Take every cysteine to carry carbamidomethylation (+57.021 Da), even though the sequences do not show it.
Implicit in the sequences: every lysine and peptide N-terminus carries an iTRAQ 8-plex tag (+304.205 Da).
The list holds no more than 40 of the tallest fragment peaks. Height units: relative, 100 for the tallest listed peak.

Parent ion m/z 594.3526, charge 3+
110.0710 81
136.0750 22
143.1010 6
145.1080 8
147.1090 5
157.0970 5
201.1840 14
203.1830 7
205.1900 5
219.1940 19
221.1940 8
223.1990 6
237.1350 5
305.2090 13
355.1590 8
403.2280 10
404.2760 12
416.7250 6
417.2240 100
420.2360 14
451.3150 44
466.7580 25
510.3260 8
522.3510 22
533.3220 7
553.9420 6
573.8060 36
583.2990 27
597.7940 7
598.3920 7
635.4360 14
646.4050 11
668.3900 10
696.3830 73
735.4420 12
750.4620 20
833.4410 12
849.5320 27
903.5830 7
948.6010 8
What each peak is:
451.3150  y1+ +K
522.3510  y2+ +A
635.4360  y3+ +L
750.4620  y4+ +D
849.5320  y5+ +V
948.6010  y6+ +V
420.2360  b1+ +D
583.2990  b2+ +Y
696.3830  b3+ +I
833.4410  b4+ +H
417.2240  b4++
466.7580  b5++ +V
573.8060  b7++ +VD
668.3900  a3+
237.1350  int. HV
110.0710  imm(H)
136.0750  imm(Y)
305.2090  whole tag
Suggested sequence: DYIHVVDLAK
Chance of being right: 99%
Alternative assignments: none
Molecular formula: C68[13C]14H133N19[15N]2O22 | Precursor error: +0.9 ppm | Intensity explained: 75% | Cleavages seen: 9 of 9

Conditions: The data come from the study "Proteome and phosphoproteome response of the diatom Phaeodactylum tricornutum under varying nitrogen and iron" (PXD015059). Organism(s): Phaeodactylum tricornutum. Sample conditions: material: cells. The digesting enzyme was trypsin. For these measurements the instrument was LTQ Orbitrap Velos.